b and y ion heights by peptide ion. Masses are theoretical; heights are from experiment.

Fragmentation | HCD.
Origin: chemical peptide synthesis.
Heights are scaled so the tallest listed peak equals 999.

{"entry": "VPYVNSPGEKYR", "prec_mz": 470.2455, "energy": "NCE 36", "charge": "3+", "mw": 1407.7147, "mz": [175.119,197.128,326.674,338.182,360.192,375.201,418.717,466.277,475.738,525.272,595.320,606.804,652.341,749.394,836.426,950.469,1049.537,1212.601], "intensity": [140,80,30,130,120,549,200,260,150,140,100,140,390,999,420,779,210,70], "ann": ["y1","b2","y5++","y2","b3","y6++","y7++","y3","y8++","y9++","y4","y10++","y5","y6","y7","y8","y9","y10"]}

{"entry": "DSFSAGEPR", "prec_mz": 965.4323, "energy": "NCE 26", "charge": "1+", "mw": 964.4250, "mz": [175.119,272.172,437.167,458.236,529.273,565.225,616.305,694.268,763.373,850.405], "intensity": [20,949,30,20,30,30,20,90,30,999], "ann": ["y1","y2","b4","y4","y5","b6","y6","b7","y7","y8"]}

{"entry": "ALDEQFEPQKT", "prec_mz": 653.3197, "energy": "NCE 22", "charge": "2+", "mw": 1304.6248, "mz": [120.066,185.128,248.160,300.155,376.219,429.198,439.224,473.272,503.746,557.257,561.259,593.791,602.314,617.801,704.325,749.383,833.368,877.441,930.420,1006.484,1058.479,1121.511], "intensity": [20,230,270,160,30,120,20,999,20,170,90,110,210,60,180,230,539,140,20,110,200,370], "ann": ["y1","b2","y2","b3","y3","b4","y7++","y4","y8++","b5","y9++","b10++","y5","y10++","b6","y6","b7","y7","b8","y8","b9","y9"]}

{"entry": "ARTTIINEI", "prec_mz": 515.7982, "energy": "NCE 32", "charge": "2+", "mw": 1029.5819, "mz": [132.102,261.145,328.708,375.187,385.730,430.241,450.251,543.325,656.409,770.452,899.495], "intensity": [250,40,20,50,20,150,100,999,789,789,440], "ann": ["y1","y2","b6++","y3","b7++","b4","b8++","b5","b6","b7","b8"]}

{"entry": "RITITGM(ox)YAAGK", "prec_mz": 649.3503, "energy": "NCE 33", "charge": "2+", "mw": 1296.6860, "mz": [147.113,204.134,270.192,275.171,321.700,346.208,371.240,395.218,476.750,484.324,509.272,512.268,585.372,642.393,713.329,789.429,814.376,952.492,1023.529,1028.508,1094.566,1141.592,1151.588], "intensity": [360,999,30,739,30,280,30,300,110,100,110,50,110,280,30,609,40,250,250,30,260,10,120], "ann": ["y1","y2","b2","y3","b6++","y4","b3","b7++","b8++","b4","y5","b9++","b5","b6","y7","b7","y8","b8","b9","y10","b10","y11","b11"]}

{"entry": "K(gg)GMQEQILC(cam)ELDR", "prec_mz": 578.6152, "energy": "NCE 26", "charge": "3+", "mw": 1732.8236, "mz": [175.119,290.146,300.167,344.658,346.655,403.197,408.687,431.207,459.739,465.229,521.771,523.769,532.273,559.266,601.786,666.308,688.308,692.303,805.387,816.367,918.471,929.451,1042.535,1046.530], "intensity": [40,50,10,80,130,210,260,40,40,210,60,10,240,110,20,20,120,999,839,509,210,340,60,20], "ann": ["y1","y2","b2","b5++","y5++","y6++","b6++","b3","y7++","b7++","b8++","y8++","y4","b4","b9++","b10++","b5","y5","y6","b6","y7","b7","b8","y8"]}

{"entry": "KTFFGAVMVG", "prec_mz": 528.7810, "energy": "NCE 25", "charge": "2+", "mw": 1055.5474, "mz": [175.108,306.148,376.211,405.217,441.731,491.265,524.287,652.345,751.414,882.454], "intensity": [350,80,70,10,140,80,20,60,470,999], "ann": ["y2","y3","b7++","y4","b8++","b9++","b4","b6","b7","b8"]}

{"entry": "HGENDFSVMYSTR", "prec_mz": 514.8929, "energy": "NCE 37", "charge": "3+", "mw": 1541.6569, "mz": [175.119,195.088,276.167,324.130,329.155,363.199,394.154,438.173,526.262,553.200,657.302,700.269,756.371,787.301,843.403,886.369], "intensity": [270,180,80,90,20,360,40,180,859,929,999,170,240,180,290,80], "ann": ["y1","b2","y2","b3","y5++","y3","b7++","b4","y4","b5","y5","b6","y6","b7","y7","b8"]}

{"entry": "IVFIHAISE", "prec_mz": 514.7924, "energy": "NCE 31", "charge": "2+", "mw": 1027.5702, "mz": [148.060,213.160,235.092,305.689,341.208,348.177,360.228,408.716,419.214,441.266,473.312,556.273,610.371,669.357,681.408,794.492,816.425,881.524,915.493], "intensity": [480,939,959,20,70,10,120,30,20,70,30,460,110,380,589,200,999,40,250], "ann": ["y1","b2","y2","b5++","b6++","y3","b3","y7++","y4","b8++","b4","y5","b5","y6","b6","b7","y7","b8","y8"]}

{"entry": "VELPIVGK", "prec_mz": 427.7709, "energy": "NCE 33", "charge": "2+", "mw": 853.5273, "mz": [147.113,204.134,229.118,257.173,303.203,313.715,342.202,416.287,439.255,513.340,552.339,626.424,755.466], "intensity": [90,280,999,120,669,20,30,110,30,929,30,500,200], "ann": ["y1","y2","b2","y5++","y3","y6++","b3","y4","b4","y5","b5","y6","y7"]}

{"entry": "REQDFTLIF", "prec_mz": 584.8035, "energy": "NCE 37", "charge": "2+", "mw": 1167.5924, "mz": [166.086,265.122,279.170,286.151,389.180,414.210,529.237,676.305,777.353,890.437,1003.521], "intensity": [300,10,160,20,90,40,410,150,729,999,80], "ann": ["y1","b4++","y2","b2","b6++","b3","b4","b5","b6","b7","b8"]}

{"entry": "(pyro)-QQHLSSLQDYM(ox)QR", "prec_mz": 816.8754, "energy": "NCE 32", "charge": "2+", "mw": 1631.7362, "mz": [175.119,240.098,303.178,377.157,450.213,490.241,577.273,613.276,664.305,697.330,728.303,777.389,856.362,905.448,969.446,1020.474,1056.478,1143.510,1256.594,1330.573], "intensity": [100,20,40,999,20,340,180,110,130,50,70,20,90,110,60,40,90,270,90,20], "ann": ["y1","b2","y2","b3","y3","b4","b5","y4","b6","y11++","y5","b7","y6","b8","y7","b9","y8","y9","y10","b11"]}

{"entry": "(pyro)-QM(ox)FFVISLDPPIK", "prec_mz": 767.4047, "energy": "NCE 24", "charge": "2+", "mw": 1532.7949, "mz": [147.113,259.075,260.197,357.250,406.143,454.302,553.212,569.329,638.371,652.280,682.413,765.364,769.445,852.396,882.529,981.598,1128.666,1275.735], "intensity": [70,80,10,30,410,729,849,170,20,919,100,270,999,40,899,330,50,20], "ann": ["y1","b2","y2","y3","b3","y4","b4","y5","y11++","b5","y6","b6","y7","b7","y8","y9","y10","y11"]}